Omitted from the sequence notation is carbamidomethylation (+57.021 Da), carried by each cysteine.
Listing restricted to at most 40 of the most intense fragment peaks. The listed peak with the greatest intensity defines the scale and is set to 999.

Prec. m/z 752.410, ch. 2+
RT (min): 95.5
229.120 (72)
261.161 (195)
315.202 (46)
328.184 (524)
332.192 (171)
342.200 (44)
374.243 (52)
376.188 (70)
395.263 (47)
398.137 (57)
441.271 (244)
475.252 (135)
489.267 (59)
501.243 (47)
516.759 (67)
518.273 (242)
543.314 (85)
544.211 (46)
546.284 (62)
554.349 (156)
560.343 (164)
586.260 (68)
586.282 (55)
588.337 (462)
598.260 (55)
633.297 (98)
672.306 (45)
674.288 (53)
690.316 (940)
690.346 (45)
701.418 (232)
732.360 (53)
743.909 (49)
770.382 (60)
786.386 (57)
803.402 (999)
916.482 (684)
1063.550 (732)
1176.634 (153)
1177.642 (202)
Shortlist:
  IDVLFIIGDWNAK (high, 99%)
Calculated monoisotopic mass: 1502.8133 Da
Backbone bonds with an ion: 9 of 12
Order not shown by the fragments: I1-D2, N11-K13
Ions assigned:
* 332.192 = y3
* 518.273 = y4
* 633.297 = y5
* 690.316 = y6
* 803.402 = y7
* 916.482 = y8
* 1063.550 = y9
* 1176.634 = y10
* 229.120 = b2
* 328.184 = b3
* 441.271 = b4
* 588.337 = b5
* 701.418 = b6
* 501.243 = y4-NH3
* 672.306 = y6-H2O
* 786.386 = y7-NH3
* 560.343 = a5
* 743.909 = parent-NH3^2+
* 261.161 = internal LF
* 374.243 = internal LFI
* 475.252 = internal DVLF
* 1177.642 = y10 isotope

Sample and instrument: The sample was obtained from Bos taurus. Experimental condition: material: pool of 4 embryos; time: 4-6 cell stage. Enzyme: trypsin. Acquisition was done on timsTOF.